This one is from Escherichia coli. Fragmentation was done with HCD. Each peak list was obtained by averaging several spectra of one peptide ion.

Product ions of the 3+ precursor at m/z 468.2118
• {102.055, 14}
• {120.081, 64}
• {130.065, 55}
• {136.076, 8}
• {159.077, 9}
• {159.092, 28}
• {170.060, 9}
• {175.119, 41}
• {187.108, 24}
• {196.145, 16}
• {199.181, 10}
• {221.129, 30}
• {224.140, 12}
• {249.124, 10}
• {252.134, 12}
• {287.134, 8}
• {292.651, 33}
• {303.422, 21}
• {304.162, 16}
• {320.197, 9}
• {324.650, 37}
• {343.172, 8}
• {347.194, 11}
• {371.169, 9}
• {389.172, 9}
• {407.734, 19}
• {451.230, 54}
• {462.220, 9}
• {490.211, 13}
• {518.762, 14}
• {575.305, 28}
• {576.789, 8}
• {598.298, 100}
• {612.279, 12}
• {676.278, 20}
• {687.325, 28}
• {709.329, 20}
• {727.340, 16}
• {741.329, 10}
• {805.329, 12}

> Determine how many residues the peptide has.
Its length is 10 residues.

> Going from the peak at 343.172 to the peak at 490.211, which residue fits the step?
Gap of 147.039 observed, consistent with residue mass 147.035 for methionine (M) with oxidation.

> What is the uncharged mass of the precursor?
1401.614 Da, i.e. (m/z − 1.00728) × 3.

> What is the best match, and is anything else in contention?
- GERM(+15.99)WEFFER, 0.99

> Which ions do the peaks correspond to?
598.298	y4
120.081	F immonium
451.230	y3
175.119	y1
159.092	W immonium
709.329	y5-H2O
304.162	y2
727.340	y5
102.055	E immonium
490.211	b4
805.329	b6
741.329	b6-CH4SO
159.077	a2
462.220	a4
343.172	b3
287.134	y2-NH3

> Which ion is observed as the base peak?
m/z 598.298 = y4; the last 4 residues (FFER), charge 1+.

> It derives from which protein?
Large ribosomal subunit protein uL5 (rplE, P62399), residues 93 to 102.

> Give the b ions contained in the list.
b3, b4 and b6.

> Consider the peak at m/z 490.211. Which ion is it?
The peak at m/z 490.211 is assigned to b4, which represents the first 4 residues (GERM), charge 1+.